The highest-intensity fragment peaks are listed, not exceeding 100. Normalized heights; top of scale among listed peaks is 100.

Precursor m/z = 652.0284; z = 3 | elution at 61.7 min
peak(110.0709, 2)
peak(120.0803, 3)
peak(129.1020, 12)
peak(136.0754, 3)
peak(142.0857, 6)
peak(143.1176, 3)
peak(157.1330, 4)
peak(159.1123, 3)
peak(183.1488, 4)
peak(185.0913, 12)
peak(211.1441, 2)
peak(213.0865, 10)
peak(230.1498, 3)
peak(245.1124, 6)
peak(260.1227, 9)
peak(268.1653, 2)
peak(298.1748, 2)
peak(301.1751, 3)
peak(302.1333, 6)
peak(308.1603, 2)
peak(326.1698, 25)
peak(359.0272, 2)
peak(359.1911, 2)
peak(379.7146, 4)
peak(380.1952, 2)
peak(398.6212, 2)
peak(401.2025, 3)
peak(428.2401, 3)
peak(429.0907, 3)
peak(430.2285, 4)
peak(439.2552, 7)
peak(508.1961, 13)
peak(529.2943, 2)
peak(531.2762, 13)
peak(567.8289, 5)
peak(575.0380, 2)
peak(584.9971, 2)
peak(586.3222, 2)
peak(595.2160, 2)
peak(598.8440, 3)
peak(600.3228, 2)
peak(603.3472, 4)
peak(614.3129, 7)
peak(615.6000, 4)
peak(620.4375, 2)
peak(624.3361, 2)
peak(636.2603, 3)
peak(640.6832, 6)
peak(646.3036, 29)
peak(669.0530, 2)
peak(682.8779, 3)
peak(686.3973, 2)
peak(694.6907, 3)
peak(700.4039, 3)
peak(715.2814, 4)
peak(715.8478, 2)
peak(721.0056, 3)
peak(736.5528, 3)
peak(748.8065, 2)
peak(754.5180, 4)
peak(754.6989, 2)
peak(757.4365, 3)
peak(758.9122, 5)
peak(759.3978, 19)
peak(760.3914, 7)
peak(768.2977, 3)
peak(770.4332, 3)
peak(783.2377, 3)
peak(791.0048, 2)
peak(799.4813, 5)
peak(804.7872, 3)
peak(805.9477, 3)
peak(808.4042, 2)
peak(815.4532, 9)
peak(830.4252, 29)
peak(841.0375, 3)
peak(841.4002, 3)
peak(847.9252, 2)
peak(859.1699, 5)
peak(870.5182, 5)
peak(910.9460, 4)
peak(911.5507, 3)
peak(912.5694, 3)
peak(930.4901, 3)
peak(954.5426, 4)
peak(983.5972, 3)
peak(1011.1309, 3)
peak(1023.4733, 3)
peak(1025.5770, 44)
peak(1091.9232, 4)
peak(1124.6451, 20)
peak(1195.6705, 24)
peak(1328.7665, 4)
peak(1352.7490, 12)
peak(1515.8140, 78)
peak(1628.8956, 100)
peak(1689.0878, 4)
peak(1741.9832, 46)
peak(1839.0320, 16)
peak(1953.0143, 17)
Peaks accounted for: {"y2": 245.1124, "y3": 302.1333, "y4": 430.2285, "y5": 531.2762, "y6": 646.3036, "y7^2+": 380.1952, "y8": 830.4252, "y13": 1352.7490, "y14": 1515.8140, "y15": 1628.8956, "y16": 1741.9832, "y17": 1839.0320, "b2": 213.0865, "b3": 326.1698, "b4": 439.2552, "b6^2+": 379.7146, "b7^2+": 428.2401, "b8": 954.5426, "b9": 1025.5770, "b10": 1124.6451, "b11": 1195.6705, "y15-18^2+": 805.9477, "b3-18": 308.1603, "a2": 185.0913, "a3": 298.1748, "internal PI-28": 183.1488, "internal PI": 211.1441, "internal TK": 230.1498, "internal PVA": 268.1653, "internal ALDT": 401.2025, "immonium Y": 136.0754}
Proposed sequence: DPILYRPVAVALDTKGPE
P(correct): 99%
PTMs: none; Explained intensity: 65%; Backbone bonds with an ion: 16 of 17; Stretches of unproven order: P17-E18

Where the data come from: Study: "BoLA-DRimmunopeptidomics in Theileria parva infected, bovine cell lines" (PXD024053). Derived from Bos taurus. Peptides analyzed as is, no protease digest.